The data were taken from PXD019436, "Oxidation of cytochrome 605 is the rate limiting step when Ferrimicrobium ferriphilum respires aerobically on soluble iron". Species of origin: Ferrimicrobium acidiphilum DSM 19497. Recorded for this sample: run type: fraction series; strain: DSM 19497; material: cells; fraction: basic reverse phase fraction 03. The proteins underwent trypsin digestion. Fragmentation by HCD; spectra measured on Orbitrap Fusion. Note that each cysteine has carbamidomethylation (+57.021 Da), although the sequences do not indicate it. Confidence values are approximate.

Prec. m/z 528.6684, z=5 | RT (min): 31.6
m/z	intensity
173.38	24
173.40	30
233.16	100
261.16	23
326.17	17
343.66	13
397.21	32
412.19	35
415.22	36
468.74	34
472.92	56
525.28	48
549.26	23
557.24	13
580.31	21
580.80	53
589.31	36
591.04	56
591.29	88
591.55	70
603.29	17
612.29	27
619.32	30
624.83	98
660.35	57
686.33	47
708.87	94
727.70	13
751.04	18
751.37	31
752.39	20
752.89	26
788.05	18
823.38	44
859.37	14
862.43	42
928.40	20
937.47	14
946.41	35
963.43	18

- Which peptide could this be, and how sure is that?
  FIQAGYHVGYSPAAQLIHHESASR (confidence 99%)

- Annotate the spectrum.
  233.16,a2
261.16,b2
343.66,y6^2+
412.19,y7^2+
468.74,y8^2+
472.92,y13^3+
525.28,y9^2+
549.26,y5
580.31,y10-H2O^2+
580.80,y10-NH3^2+
589.31,y10^2+
603.29,b11-H2O^2+
612.29,b11^2+
624.83,y11^2+
660.35,y12^2+
686.33,y6
708.87,y13^2+
751.04,y21^3+
751.37,y21^3+ isotope
752.39,y14^2+
752.89,y14^2+ isotope
823.38,y7
862.43,y16^2+